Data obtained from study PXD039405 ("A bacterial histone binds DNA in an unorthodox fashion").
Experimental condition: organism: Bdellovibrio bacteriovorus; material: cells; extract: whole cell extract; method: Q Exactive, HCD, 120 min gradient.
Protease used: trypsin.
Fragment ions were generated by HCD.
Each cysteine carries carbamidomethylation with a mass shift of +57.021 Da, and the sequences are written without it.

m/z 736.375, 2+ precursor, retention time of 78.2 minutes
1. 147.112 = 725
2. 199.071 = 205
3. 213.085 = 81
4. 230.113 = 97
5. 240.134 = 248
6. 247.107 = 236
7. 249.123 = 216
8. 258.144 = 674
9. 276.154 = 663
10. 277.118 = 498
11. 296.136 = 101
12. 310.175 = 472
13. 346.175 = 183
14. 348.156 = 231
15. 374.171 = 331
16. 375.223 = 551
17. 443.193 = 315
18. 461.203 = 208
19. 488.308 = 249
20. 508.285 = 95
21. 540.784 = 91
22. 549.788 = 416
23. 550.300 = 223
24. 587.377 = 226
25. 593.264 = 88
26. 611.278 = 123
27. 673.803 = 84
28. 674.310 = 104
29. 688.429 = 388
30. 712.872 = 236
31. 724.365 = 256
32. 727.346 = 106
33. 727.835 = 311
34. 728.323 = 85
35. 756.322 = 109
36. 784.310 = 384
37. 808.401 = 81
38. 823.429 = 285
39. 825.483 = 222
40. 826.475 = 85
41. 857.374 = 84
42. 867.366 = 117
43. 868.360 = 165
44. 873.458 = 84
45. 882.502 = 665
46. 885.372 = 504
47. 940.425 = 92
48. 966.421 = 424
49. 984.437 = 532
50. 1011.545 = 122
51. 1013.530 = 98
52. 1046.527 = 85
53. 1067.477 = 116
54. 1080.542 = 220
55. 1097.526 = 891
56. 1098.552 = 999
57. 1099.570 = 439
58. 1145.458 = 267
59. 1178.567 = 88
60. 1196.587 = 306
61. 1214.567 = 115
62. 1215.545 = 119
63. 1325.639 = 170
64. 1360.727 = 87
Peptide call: (pyro)-QYVSEGHTVIVEK (0.99)
Modified residues: cyclisation to pyroglutamate on the N-terminus | Theoretical neutral mass: 1470.7355 Da | Matched intensity: 56% | Backbone bonds with an ion: 11 of 12 | Source protein: Alanine dehydrogenase (B9G79_06870, A0A1Z3N754) | Location: 25-37 | Species: Bdellovibrio bacteriovorus | Order not fixed by the main ion series: Y2-V3
Peak annotations:
1. 147.112 = 725 [y1]
2. 199.071 = 205 [unknown]
3. 213.085 = 81 [unknown]
4. 230.113 = 97 [unknown]
5. 240.134 = 248 [unknown]
6. 247.107 = 236 [a2]
7. 249.123 = 216 [unknown]
8. 258.144 = 674 [y2-H2O]
9. 276.154 = 663 [y2]
10. 277.118 = 498 [unknown]
11. 296.136 = 101 [internal-GHT]
12. 310.175 = 472 [unknown]
13. 346.175 = 183 [a3]
14. 348.156 = 231 [unknown]
15. 374.171 = 331 [b3]
16. 375.223 = 551 [y3]
17. 443.193 = 315 [b8++]
18. 461.203 = 208 [b4]
19. 488.308 = 249 [y4]
20. 508.285 = 95 [unknown]
21. 540.784 = 91 [y10-H2O++]
22. 549.788 = 416 [y10++]
23. 550.300 = 223 [unknown]
24. 587.377 = 226 [y5]
25. 593.264 = 88 [unknown]
26. 611.278 = 123 [unknown]
27. 673.803 = 84 [unknown]
28. 674.310 = 104 [unknown]
29. 688.429 = 388 [y6]
30. 712.872 = 236 [unknown]
31. 724.365 = 256 [unknown]
32. 727.346 = 106 [unknown]
33. 727.835 = 311 [unknown]
34. 728.323 = 85 [unknown]
35. 756.322 = 109 [unknown]
36. 784.310 = 384 [unknown]
37. 808.401 = 81 [unknown]
38. 823.429 = 285 [unknown]
39. 825.483 = 222 [y7]
40. 826.475 = 85 [unknown]
41. 857.374 = 84 [a8]
42. 867.366 = 117 [b8-H2O]
43. 868.360 = 165 [unknown]
44. 873.458 = 84 [unknown]
45. 882.502 = 665 [y8]
46. 885.372 = 504 [b8]
47. 940.425 = 92 [unknown]
48. 966.421 = 424 [b9-H2O]
49. 984.437 = 532 [b9]
50. 1011.545 = 122 [y9]
51. 1013.530 = 98 [unknown]
52. 1046.527 = 85 [unknown]
53. 1067.477 = 116 [unknown]
54. 1080.542 = 220 [unknown]
55. 1097.526 = 891 [b10]
56. 1098.552 = 999 [unknown]
57. 1099.570 = 439 [unknown]
58. 1145.458 = 267 [unknown]
59. 1178.567 = 88 [unknown]
60. 1196.587 = 306 [b11]
61. 1214.567 = 115 [unknown]
62. 1215.545 = 119 [unknown]
63. 1325.639 = 170 [b12]
64. 1360.727 = 87 [y12]